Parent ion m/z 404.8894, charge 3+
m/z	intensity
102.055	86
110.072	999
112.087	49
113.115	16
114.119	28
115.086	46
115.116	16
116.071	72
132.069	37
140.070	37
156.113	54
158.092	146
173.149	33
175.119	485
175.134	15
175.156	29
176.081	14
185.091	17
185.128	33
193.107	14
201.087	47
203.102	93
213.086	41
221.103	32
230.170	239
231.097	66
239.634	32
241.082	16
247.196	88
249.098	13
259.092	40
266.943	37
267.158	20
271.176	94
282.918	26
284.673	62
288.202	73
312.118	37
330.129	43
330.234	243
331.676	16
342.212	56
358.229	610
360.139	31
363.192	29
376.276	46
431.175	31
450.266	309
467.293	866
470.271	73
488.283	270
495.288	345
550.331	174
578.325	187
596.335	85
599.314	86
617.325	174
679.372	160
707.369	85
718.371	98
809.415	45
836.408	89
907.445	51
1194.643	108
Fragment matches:
y1 +R 175.119
y2 +I 288.202
y4 +EA 488.283
y5 +E 617.325
y6 +T 718.371
b1 +(+229.16)-Q 358.229
b2 +H 495.288
b3 +T 596.335
b4^2+ +E 363.192
y1-NH3 158.092
y2-NH3 271.176
y3-NH3 342.212
y4-H2O 470.271
y5-H2O 599.314
b2-NH3^2+ 239.634
b3-H2O 578.325
b4-H2O 707.369
b5-H2O 836.408
b6-H2O 907.445
a1 330.234
a2 467.293
internal AI 185.128
internal EA 201.087
internal TE-CO 203.102
internal TE-H2O 213.086
internal TE 231.097
internal EE-H2O 241.082
internal EE 259.092
internal EEA-H2O 312.118
internal EEA 330.129
internal TEE 360.139
internal TEEA 431.175
imm. E 102.055
imm. H 110.072
imm. R-NH3 112.087
intact tag 230.170
Proposed peptide: (+229.16)-QHTEEAIR - high, 99%
PTMs: a TMT 6/10/11-plex tag on the N-terminus; Theoretical neutral mass: 1211.6461 Da; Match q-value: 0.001; Source protein: Myosin light chain kinase, smooth muscle (MYLK, Q15746); Position in protein: 881-888; Taxon: Homo sapiens; Order not fixed by the main ion series: E5-A6

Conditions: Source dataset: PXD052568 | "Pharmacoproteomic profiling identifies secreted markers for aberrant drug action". The sample was sourced from Homo sapiens. The sample: strain: HepaRG. Protein cleavage by trypsin.